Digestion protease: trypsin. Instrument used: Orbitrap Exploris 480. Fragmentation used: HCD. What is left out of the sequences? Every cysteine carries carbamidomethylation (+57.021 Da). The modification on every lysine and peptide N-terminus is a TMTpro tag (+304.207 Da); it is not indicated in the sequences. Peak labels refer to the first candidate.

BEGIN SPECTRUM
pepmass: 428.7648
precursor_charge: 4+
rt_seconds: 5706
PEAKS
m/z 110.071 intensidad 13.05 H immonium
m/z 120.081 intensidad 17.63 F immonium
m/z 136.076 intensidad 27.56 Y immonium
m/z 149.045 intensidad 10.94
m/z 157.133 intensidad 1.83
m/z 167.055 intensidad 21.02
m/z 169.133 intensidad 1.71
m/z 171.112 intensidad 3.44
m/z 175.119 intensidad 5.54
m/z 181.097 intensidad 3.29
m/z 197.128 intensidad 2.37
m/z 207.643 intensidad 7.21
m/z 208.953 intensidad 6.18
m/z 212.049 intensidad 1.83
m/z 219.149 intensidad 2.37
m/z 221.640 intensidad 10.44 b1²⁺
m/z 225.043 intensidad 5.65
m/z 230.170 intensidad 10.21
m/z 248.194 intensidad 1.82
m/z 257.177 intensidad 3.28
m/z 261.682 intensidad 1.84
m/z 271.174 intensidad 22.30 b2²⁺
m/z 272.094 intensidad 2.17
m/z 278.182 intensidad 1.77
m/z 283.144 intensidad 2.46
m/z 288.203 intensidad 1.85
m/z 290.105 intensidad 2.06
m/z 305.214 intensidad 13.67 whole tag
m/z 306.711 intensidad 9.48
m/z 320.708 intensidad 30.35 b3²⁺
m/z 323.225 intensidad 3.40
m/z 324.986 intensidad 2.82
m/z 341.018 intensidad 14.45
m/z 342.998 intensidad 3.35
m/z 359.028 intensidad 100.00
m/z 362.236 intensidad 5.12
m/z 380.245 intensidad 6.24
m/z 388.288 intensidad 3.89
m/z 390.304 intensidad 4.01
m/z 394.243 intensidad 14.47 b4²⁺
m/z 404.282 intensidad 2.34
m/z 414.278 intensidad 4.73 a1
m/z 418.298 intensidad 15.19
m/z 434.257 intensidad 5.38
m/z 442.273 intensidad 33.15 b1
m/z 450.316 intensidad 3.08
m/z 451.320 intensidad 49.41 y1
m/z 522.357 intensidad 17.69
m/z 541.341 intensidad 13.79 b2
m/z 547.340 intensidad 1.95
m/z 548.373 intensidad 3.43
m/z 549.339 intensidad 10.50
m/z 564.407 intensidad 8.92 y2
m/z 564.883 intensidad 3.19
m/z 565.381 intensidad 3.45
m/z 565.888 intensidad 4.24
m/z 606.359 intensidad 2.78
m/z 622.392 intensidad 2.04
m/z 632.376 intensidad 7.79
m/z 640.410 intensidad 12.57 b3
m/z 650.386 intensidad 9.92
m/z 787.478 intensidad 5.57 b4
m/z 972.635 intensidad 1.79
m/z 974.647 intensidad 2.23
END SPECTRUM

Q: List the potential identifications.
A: HVVFYPTLK
Confidence: firm

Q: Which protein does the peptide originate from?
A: Chitinase domain-containing protein 1 (CHID1, Q9BWS9), residues 353 to 361.

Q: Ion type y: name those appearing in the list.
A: y1 and y2.